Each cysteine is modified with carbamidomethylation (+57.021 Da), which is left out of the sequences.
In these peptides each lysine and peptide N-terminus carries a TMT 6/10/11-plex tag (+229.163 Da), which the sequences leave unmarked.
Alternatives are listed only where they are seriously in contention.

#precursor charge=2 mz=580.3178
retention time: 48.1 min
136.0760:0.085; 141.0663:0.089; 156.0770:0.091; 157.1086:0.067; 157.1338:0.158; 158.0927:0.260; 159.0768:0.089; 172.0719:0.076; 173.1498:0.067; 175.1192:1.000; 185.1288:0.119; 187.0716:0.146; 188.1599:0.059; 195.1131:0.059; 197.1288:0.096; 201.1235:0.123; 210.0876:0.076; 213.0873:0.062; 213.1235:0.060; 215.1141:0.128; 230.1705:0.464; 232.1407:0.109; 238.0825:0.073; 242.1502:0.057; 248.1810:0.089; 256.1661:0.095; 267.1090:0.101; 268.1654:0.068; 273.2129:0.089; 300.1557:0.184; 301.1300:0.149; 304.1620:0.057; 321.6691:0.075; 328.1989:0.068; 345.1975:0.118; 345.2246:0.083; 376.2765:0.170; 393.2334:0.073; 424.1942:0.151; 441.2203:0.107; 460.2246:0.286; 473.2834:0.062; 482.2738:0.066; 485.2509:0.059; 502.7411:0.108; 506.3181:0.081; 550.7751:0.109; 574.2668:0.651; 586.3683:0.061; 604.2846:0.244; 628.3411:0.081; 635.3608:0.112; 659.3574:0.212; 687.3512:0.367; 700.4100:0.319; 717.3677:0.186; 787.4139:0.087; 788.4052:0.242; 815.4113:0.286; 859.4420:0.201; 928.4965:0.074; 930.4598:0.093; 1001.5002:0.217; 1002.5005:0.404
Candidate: DDNIQIGR (secure, 99%)
Modified residues: only the fixed ones | Formula: C45[13C]4H83N14[15N]O17 | Calculated monoisotopic mass: 1158.6196 Da | Precursor mass error: +1.3 ppm | Intensity explained: 48% | Bond coverage: 7 of 7 | From protein: MAM domain-containing glycosylphosphatidylinositol anchor protein 2 (Mdga2, P60755) | Protein positions: 346-353 | Species: Mus musculus | Order not shown by the fragments: none
Fragment annotation: 175.1192 [y1], 232.1407 [y2], 345.2246 [y3], 473.2834 [y4], 586.3683 [y5], 700.4100 [y6], 345.1975 [b1], 460.2246 [b2], 574.2668 [b3], 687.3512 [b4], 815.4113 [b5], 928.4965 [b6], 157.1086 [y1-H2O], 158.0927 [y1-NH3], 215.1141 [y2-NH3], 328.1989 [y3-NH3], 659.3574 [a4], 787.4139 [a5], 230.1705 [tag ion]

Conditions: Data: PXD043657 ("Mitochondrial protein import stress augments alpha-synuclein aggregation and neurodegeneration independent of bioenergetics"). Material from Mus musculus was analysed. Sample conditions: material: spinal cord, Triton X-100 insoluble fraction; extract: 0.5% Triton X-100 insoluble fraction. Digestion protease: trypsin. Analysis was carried out on Orbitrap Fusion Lumos.